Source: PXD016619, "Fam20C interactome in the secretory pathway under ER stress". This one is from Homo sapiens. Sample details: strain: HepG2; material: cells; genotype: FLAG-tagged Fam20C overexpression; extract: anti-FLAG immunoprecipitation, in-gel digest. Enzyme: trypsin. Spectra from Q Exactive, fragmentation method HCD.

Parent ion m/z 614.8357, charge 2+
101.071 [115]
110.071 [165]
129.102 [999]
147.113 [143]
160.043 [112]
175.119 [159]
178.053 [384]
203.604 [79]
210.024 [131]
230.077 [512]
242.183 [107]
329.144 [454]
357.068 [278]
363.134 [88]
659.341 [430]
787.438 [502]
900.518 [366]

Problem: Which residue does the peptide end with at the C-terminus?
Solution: R, arginine.

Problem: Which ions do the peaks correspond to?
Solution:
101.071  Imm-Q
175.119  y1
230.077  b2
242.183  int LK
329.144  b3
659.341  y5
787.438  y6
900.518  y7

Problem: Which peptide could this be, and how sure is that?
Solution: NDVLKQEVQR
Confidence in the match: 99%

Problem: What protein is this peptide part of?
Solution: Sedoheptulokinase (SHPK, Q9UHJ6), residues 437 to 446.